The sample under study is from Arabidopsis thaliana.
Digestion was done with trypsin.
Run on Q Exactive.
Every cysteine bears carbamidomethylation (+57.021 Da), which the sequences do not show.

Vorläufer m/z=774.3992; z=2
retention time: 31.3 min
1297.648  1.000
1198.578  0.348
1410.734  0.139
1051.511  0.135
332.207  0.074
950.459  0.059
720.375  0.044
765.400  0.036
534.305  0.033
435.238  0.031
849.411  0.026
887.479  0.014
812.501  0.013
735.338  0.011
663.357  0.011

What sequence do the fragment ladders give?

The precursor m/z of 774.3992 at charge 2+ translates to a neutral mass of 1546.784 Da.

y series (read from the C-terminus; start 19.018, water plus a proton):
y(n) 435.238: +416.220 = residues not identified by this step
y(n) 534.305: +99.067 = V
y(n) 663.357: +129.052 = E
y(n) 720.375: +57.018 = G
y(n) 849.411: +129.036 = E
y(n) 950.459: +101.048 = T
y(n) 1051.511: +101.052 = T
y(n) 1198.578: +147.067 = F
y(n) 1297.648: +99.070 = V
y(n) 1410.734: +113.086 = L/I
MH+ minus the last y ion: 137.06 = H

From these steps alone: HLVFTTEGEV[gap 416.220]. Each L may be isoleucine.

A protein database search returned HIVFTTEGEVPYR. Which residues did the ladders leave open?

- PYR: calculated 416.217, observed 416.220
The peptide's calculated mass is 1546.778 Da.

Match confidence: very high
Fragment ions: b3-18 at 332.207 | y3 at 435.238 | y4 at 534.305 | y5 at 663.357 | y6 at 720.375 | precursor-18^2 at 765.400 | y7 at 849.411 | y8 at 950.459 | y9 at 1051.511 | y10 at 1198.578 | y11 at 1297.648 | y12 at 1410.734